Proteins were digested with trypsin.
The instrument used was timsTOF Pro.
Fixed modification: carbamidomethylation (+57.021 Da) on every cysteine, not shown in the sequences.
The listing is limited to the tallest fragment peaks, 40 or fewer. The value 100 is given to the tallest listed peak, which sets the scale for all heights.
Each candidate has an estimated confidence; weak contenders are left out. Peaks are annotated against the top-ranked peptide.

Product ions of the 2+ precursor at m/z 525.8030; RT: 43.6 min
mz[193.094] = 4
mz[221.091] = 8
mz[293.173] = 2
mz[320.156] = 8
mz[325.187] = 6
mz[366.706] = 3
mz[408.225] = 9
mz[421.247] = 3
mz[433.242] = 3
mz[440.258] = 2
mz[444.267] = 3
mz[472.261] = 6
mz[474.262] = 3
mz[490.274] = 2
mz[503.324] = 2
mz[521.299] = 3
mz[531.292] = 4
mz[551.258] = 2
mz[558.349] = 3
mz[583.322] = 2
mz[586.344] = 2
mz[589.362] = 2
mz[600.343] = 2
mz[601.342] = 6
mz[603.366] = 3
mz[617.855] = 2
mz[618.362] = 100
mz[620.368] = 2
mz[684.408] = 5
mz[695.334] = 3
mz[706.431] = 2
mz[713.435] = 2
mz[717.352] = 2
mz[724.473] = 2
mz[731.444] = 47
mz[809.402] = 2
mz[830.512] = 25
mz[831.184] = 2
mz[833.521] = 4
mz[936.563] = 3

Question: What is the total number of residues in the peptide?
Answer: It has 9 residues.

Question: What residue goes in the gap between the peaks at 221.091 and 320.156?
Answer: The match is valine (V): gap 99.065, residue mass 99.068.

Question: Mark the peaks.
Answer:
618.362 → y5
731.444 → y6
830.512 → y7
408.225 → y3
221.091 → b2
320.156 → b3
601.342 → y5-NH3
325.187 → int. PIN
193.094 → a2
521.299 → y4
433.242 → b4

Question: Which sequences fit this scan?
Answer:
- GYVLPINFK - 0.99

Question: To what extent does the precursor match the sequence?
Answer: The m/z calculates to 525.8028, so the error is +0.5 ppm.

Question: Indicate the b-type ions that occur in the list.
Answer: b2, b3 and b4.